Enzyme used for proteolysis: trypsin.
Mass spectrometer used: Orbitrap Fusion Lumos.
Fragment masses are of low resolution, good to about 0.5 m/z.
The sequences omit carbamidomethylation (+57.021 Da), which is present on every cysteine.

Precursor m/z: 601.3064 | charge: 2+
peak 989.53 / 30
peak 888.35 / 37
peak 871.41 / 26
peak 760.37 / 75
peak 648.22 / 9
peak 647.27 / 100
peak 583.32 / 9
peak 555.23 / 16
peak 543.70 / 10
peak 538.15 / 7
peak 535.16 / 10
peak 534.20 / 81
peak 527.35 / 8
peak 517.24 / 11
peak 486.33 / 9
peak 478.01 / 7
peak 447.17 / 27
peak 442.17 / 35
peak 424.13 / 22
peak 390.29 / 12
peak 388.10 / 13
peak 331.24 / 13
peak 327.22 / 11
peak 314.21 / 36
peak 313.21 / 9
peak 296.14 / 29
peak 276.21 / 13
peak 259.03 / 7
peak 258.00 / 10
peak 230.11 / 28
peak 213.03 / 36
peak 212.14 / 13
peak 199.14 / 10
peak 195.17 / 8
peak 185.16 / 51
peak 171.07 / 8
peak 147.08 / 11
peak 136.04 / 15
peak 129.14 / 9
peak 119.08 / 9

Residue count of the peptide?
11 amino acid residues.

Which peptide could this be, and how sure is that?
DPTQIISGNEK (0.99)

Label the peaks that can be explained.
y6 (647.27); y5 (534.20); y7 (760.37); a2 (185.16); y8 (888.35); b3 (314.21); b2 (213.03); b4 (442.17); y9 (989.53); b3-H2O (296.14); y4 (447.17); y8-NH3 (871.41); b4-H2O (424.13); b5 (555.23); y2 (276.21); y3 (390.29); y1 (147.08); y5-NH3 (517.24); y5 13C (535.16); y2-H2O (258.00); y10^2 (543.70); y1-H2O (129.14); y6 13C (648.22); y9-H2O^2 (486.33); b2-H2O (195.17); b5-NH3 (538.15)

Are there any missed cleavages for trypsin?
There are none.

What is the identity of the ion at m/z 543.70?
The ion y10^2 accounts for m/z 543.70: the last 10 residues (PTQIISGNEK), charge 2+.